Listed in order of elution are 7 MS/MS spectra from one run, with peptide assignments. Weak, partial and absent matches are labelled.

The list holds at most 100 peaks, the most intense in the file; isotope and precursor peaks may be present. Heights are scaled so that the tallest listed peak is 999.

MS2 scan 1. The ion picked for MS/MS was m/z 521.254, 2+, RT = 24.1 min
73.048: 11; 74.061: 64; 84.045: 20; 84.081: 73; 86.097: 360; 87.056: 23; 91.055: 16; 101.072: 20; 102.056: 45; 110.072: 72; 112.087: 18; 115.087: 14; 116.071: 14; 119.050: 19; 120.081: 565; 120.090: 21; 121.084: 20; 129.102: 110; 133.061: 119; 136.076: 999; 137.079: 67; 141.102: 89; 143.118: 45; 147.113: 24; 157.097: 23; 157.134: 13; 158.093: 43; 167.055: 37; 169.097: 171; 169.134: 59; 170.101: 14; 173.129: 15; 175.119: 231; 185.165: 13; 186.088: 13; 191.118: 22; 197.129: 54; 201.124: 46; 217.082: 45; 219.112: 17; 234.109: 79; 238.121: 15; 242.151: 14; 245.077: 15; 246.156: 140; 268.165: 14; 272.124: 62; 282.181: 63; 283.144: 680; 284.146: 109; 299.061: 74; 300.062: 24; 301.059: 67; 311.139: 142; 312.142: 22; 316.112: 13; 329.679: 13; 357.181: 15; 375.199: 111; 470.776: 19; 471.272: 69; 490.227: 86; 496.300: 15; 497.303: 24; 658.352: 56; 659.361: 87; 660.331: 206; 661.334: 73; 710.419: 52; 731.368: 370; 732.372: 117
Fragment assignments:
m/z 84.045: Imm-E-H2O
m/z 86.097: Imm-L/I
m/z 102.056: Imm-E
m/z 112.087: Imm-R-NH3
m/z 120.081: Imm-F
m/z 121.084: Imm-F iso1
m/z 136.076: Imm-Y
m/z 137.079: Imm-Y iso1
m/z 158.093: y1-NH3
m/z 175.119: y1
m/z 191.118: FA-CO internal
m/z 217.082: DE-CO internal
m/z 219.112: FA internal
m/z 242.151: AGI internal
m/z 245.077: DE internal
m/z 246.156: y2
m/z 283.144: a2
m/z 284.146: a2 iso1
m/z 311.139: b2
m/z 312.142: b2 iso1
m/z 316.112: DEA internal
m/z 357.181: y7-H2O++
m/z 375.199: y3
m/z 490.227: y4
m/z 660.331: y6
m/z 661.334: y6 iso1
m/z 731.368: y7
m/z 732.372: y7 iso1
Peptide matches:
1. YFAGIDEAR | firm
Modifications: none; Explained intensity: 70%; Neutral mass: 1040.493 Da

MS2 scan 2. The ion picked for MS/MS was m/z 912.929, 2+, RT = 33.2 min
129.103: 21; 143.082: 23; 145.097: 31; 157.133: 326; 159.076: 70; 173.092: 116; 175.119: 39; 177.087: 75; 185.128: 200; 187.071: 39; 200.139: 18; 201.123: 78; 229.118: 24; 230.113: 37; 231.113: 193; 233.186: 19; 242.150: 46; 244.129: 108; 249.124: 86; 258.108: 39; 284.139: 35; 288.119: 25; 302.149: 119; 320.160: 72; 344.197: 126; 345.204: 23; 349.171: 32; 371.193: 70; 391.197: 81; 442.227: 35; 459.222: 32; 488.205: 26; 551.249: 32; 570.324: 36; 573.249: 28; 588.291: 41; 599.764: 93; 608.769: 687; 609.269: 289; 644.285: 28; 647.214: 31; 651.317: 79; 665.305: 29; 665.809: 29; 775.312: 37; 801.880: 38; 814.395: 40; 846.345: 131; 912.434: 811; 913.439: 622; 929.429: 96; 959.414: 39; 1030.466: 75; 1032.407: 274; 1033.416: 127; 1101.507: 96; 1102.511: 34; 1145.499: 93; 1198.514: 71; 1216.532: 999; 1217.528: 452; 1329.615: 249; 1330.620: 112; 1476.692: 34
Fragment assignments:
m/z 143.082: AA internal
m/z 145.097: TA-CO internal
m/z 157.133: a2
m/z 159.076: y2-H2O
m/z 173.092: TA internal
m/z 177.087: y2
m/z 185.128: b2
m/z 187.071: GE internal
m/z 200.139: AK internal
m/z 201.123: DI-CO internal
m/z 229.118: DI internal
m/z 230.113: y3-H2O
m/z 231.113: FT-H2O internal
m/z 242.150: b3
m/z 244.129: KD internal
m/z 249.124: FT internal
m/z 258.108: GEA internal
m/z 288.119: DTA internal
m/z 302.149: FTA-H2O internal
m/z 320.160: FTA internal
m/z 349.171: y4
m/z 371.193: b4
m/z 391.197: FTAA internal
m/z 442.227: b5
m/z 570.324: b6
m/z 599.764: b12-H2O++
m/z 608.769: b12++
m/z 609.269: b12++ iso1
m/z 814.395: b8
m/z 929.429: b9
m/z 1030.466: b10
m/z 1101.507: b11
m/z 1102.511: b11 iso1
m/z 1198.514: b12-H2O
m/z 1216.532: b12
m/z 1217.528: b12 iso1
m/z 1329.615: b13
m/z 1330.620: b13 iso1
m/z 1476.692: b14
Peptide matches:
1. AIGEAKDEDTADIFTAAS | firm
Modifications: none; Explained intensity: 66%; Neutral mass: 1823.843 Da

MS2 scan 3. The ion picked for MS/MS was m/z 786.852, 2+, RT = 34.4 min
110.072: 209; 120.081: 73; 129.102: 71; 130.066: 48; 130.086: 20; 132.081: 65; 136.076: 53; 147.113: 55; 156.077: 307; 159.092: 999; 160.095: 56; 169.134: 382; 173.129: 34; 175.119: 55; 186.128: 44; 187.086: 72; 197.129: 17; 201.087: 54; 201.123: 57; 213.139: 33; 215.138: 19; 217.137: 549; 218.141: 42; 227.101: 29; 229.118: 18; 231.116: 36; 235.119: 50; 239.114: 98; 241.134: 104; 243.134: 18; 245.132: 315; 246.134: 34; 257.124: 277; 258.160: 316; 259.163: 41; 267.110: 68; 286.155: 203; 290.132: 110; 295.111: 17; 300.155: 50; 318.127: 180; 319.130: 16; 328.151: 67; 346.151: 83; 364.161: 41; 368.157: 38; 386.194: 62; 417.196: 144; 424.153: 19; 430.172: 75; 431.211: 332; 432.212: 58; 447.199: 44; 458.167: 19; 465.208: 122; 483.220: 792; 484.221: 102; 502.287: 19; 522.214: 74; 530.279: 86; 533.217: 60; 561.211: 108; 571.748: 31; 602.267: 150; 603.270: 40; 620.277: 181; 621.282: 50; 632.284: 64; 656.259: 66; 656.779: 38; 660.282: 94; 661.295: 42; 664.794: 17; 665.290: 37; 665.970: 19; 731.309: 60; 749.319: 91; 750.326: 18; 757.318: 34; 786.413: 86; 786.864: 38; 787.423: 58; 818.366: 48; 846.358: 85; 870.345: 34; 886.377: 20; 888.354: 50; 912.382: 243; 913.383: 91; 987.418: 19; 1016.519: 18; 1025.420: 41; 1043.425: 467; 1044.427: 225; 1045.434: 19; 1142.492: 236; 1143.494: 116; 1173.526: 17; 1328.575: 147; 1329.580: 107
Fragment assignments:
m/z 110.072: Imm-H
m/z 136.076: Imm-Y
m/z 156.077: y1
m/z 159.092: Imm-W
m/z 160.095: Imm-W iso1
m/z 217.137: a2
m/z 218.141: a2 iso1
m/z 227.101: PE internal
m/z 231.116: VM internal
m/z 235.119: HP internal
m/z 239.114: y2-H2O
m/z 245.132: b2
m/z 246.134: b2 iso1
m/z 257.124: y2
m/z 258.160: WV-CO internal
m/z 259.163: WV-CO internal iso1
m/z 267.110: EH internal
m/z 286.155: WV internal
m/z 290.132: MW-CO internal
m/z 295.111: MY internal
m/z 318.127: MW internal
m/z 319.130: MW internal iso1
m/z 328.151: PET internal
m/z 346.151: EHP-H2O internal
m/z 364.161: EHP internal
m/z 368.157: y3-H2O
m/z 417.196: MWV internal
m/z 424.153: MYE internal
m/z 430.172: YEH internal
m/z 431.211: b3
m/z 432.212: b3 iso1
m/z 465.208: y4-H2O
m/z 483.220: y4
m/z 484.221: y4 iso1
m/z 502.287: a4
m/z 522.214: y8++
m/z 530.279: b4
m/z 561.211: MYEH internal
m/z 571.748: y9++
m/z 602.267: y5-H2O
m/z 603.270: y5-H2O iso1
m/z 620.277: y5
m/z 621.282: y5 iso1
m/z 664.794: y10++
m/z 731.309: y6-H2O
m/z 749.319: y6
m/z 750.326: y6 iso1
m/z 912.382: y7
m/z 913.383: y7 iso1
m/z 1025.420: y8-H2O
m/z 1043.425: y8
m/z 1044.427: y8 iso1
m/z 1045.434: y8 iso2
m/z 1142.492: y9
m/z 1143.494: y9 iso1
m/z 1328.575: y10
m/z 1329.580: y10 iso1
Peptide matches:
1. IMWVMYEHPETH | firm
Modifications: none; Explained intensity: 78%; Neutral mass: 1571.689 Da

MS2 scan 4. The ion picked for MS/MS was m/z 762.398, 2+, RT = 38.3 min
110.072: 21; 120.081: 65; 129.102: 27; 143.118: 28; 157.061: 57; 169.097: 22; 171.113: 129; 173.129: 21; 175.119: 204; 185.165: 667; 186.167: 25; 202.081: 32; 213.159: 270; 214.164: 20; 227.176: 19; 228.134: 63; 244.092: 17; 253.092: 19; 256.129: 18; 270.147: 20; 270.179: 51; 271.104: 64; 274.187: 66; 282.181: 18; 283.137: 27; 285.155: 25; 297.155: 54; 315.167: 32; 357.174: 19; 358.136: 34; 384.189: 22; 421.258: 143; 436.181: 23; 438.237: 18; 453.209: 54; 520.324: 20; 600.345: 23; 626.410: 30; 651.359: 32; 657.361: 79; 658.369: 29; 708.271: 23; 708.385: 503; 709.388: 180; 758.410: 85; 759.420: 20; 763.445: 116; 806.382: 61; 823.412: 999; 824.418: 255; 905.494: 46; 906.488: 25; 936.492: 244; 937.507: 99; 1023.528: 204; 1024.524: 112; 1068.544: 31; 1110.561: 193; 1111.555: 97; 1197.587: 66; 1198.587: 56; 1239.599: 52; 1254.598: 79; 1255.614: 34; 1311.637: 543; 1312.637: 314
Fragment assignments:
m/z 120.081: Imm-F
m/z 143.118: a2
m/z 171.113: b2
m/z 175.119: y1
m/z 438.237: b5-H2O
m/z 600.345: y6
m/z 657.361: y7
m/z 658.369: y7 iso1
m/z 758.410: y8
m/z 759.420: y8 iso1
m/z 905.494: y9
m/z 1068.544: y10
Peptide matches:
1. VALGN(deam)YFTGPGSIAR | fair
2. VALGNYFTGPGSIAR picked at isotope +1 | speculative
Deamidation and a 13C precursor both add about 1 Da.
Neutral mass: 1522.781 Da

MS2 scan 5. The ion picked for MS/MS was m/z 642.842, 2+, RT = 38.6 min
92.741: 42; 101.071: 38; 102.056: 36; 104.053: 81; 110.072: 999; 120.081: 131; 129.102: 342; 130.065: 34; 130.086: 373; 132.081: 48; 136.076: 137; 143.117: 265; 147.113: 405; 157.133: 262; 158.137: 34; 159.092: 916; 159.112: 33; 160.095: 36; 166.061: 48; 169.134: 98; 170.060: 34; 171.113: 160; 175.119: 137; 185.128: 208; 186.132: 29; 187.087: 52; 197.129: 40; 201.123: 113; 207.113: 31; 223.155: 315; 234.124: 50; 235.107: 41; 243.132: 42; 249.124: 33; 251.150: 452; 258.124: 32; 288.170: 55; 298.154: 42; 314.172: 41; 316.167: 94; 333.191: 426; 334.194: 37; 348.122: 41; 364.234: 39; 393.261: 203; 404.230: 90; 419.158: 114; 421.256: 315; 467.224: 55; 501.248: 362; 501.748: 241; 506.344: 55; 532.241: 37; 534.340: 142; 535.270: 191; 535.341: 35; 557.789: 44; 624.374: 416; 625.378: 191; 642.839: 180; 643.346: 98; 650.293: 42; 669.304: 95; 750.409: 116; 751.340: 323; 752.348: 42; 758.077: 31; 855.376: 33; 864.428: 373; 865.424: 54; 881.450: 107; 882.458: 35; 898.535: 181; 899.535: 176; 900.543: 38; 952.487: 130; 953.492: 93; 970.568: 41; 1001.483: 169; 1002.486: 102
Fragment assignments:
m/z 104.053: Imm-M
m/z 110.072: Imm-H
m/z 129.102: y1-H2O
m/z 130.086: y1-NH3
m/z 143.117: a2
m/z 147.113: y1
m/z 159.092: Imm-W
m/z 160.095: Imm-W iso1
m/z 171.113: b2
m/z 223.155: LH-CO internal
m/z 251.150: LH internal
m/z 258.124: AW internal
m/z 316.167: y2-NH3
m/z 333.191: y2
m/z 334.194: y2 iso1
m/z 348.122: TDM internal
m/z 364.234: LLH internal
m/z 393.261: a4
m/z 404.230: y3
m/z 419.158: TDMA internal
m/z 421.256: b4
m/z 467.224: HITD internal
m/z 501.248: y8++
m/z 501.748: y8++ iso1
m/z 506.344: a5
m/z 534.340: b5
m/z 535.270: y4
m/z 535.341: b5 iso1
m/z 557.789: y9++
m/z 642.839: p++
m/z 643.346: p++ iso1
m/z 650.293: y5
m/z 750.409: b7
m/z 751.340: y6
m/z 752.348: y6 iso1
m/z 864.428: y7
m/z 865.424: y7 iso1
m/z 881.450: b8
m/z 882.458: b8 iso1
m/z 952.487: b9
m/z 953.492: b9 iso1
m/z 1001.483: y8
m/z 1002.486: y8 iso1
Peptide matches:
1. GLLHITDMAWK | firm
Modifications: none; Explained intensity: 74%; Neutral mass: 1283.669 Da

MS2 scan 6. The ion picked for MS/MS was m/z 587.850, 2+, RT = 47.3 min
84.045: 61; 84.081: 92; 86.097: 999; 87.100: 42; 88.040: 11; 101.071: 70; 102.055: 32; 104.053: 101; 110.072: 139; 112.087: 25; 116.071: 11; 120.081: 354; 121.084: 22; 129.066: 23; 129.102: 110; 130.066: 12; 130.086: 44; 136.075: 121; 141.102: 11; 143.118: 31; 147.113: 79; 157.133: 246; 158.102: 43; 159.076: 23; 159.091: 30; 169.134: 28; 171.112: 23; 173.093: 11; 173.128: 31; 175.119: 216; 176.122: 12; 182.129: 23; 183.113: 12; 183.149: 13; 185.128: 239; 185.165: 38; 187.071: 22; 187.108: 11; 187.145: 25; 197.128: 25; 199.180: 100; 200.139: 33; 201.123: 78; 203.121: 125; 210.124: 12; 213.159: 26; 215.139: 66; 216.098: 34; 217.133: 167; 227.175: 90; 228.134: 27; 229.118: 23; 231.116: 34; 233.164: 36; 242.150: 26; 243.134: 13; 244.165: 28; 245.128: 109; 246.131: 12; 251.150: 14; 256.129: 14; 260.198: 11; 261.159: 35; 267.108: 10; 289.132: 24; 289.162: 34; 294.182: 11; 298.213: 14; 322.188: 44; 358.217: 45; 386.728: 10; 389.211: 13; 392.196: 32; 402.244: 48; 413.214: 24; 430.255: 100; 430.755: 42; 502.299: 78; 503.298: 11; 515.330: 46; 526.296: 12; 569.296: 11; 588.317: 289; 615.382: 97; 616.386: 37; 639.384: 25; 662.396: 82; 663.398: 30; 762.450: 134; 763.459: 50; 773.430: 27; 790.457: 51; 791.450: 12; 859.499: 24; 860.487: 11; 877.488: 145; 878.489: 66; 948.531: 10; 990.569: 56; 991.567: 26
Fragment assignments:
m/z 84.045: Imm-Q-NH3
m/z 86.097: Imm-L/I
m/z 87.100: Imm-L/I iso1
m/z 101.071: Imm-Q
m/z 112.087: Imm-R-NH3
m/z 120.081: Imm-F
m/z 121.084: Imm-F iso1
m/z 157.133: a2
m/z 173.128: LS-CO internal
m/z 175.119: y1
m/z 176.122: y1 iso1
m/z 183.113: LS-H2O internal
m/z 185.128: b2
m/z 199.180: LL-CO internal
m/z 200.139: LN-CO internal
m/z 201.123: LS internal
m/z 216.098: SQ internal
m/z 227.175: LL internal
m/z 228.134: LN internal
m/z 233.164: FL-CO internal
m/z 261.159: FL internal
m/z 289.162: y2
m/z 298.213: b3
m/z 402.244: y3
m/z 502.299: QFLL internal
m/z 503.298: QFLL internal iso1
m/z 515.330: y4
m/z 662.396: y5
m/z 663.398: y5 iso1
m/z 773.430: y6-NH3
m/z 790.457: y6
m/z 877.488: y7
m/z 878.489: y7 iso1
m/z 990.569: y8
m/z 991.567: y8 iso1
Peptide matches:
1. ALLSQFLLNR | firm
Modifications: none; Explained intensity: 55%; Neutral mass: 1173.685 Da

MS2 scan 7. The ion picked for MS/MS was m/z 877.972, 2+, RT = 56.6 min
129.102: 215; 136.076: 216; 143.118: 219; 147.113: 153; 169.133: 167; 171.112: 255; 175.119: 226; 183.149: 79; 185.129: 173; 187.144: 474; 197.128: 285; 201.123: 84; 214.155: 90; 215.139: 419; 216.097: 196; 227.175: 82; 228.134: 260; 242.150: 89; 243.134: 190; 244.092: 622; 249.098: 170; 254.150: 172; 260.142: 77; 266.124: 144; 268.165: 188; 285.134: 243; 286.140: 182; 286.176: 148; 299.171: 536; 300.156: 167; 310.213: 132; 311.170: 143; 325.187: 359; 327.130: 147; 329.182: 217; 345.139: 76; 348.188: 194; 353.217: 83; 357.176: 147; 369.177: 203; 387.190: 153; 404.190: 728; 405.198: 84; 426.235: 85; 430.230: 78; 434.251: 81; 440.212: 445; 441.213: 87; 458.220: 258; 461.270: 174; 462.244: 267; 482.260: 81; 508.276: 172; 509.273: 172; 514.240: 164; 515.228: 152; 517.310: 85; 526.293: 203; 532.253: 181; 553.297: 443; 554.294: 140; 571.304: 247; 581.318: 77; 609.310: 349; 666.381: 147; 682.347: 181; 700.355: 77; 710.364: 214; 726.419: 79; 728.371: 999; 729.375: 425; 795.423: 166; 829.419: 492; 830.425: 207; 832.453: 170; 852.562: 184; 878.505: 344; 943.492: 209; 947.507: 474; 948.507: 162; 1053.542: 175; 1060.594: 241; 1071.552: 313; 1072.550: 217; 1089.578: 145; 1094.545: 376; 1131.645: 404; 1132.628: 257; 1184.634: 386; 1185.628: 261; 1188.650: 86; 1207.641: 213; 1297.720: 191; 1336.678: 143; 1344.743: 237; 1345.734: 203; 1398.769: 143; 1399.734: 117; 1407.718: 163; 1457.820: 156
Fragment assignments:
m/z 216.097: a3
m/z 244.092: b3
m/z 268.165: ALT-H2O internal
m/z 286.176: ALT internal
m/z 300.156: DAL internal
m/z 325.187: PVQ internal
m/z 329.182: a4
m/z 357.176: b4
m/z 404.190: y3
m/z 426.235: TPVQ internal
m/z 430.230: a5
m/z 440.212: b5-H2O
m/z 441.213: b5-H2O iso1
m/z 458.220: b5
m/z 462.244: PVQH internal
m/z 514.240: y4-H2O
m/z 515.228: y4-NH3
m/z 532.253: y4
m/z 553.297: b6-H2O
m/z 571.304: b6
m/z 609.310: PVQHF internal
m/z 666.381: b7-H2O
m/z 710.364: y6-H2O
m/z 728.371: y6
m/z 729.375: y6 iso1
m/z 795.423: b8-H2O
m/z 829.419: y7
m/z 830.425: y7 iso1
m/z 1053.542: y9-H2O
m/z 1071.552: y9
m/z 1072.550: y9 iso1
m/z 1184.634: y10
m/z 1185.628: y10 iso1
m/z 1297.720: y11
m/z 1398.769: y12
Peptide matches:
1. GDALTLLELTPVQHFT | firm
Modifications: none; Explained intensity: 45%; Neutral mass: 1753.929 Da

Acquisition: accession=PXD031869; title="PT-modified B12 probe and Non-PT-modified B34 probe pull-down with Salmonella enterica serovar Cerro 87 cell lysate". The sample comes from Salmonella enterica subsp. enterica serovar Cerro. Streptavidin bead pull-down with biotinylated DNA probes, SDS-PAGE, in-gel trypsin digestion, Strata X desalting, nano-LC C18 (44 min gradient), Q Exactive HCD MS/MS, Mascot search. Recorded for this sample: strain: Cerro 87; material: cell lysate pull-down; medium: LB; treatment: PT-modified DNA probe B12 pull-down. Digestion enzyme: trypsin. The experiment used Q Exactive as its mass spectrometer.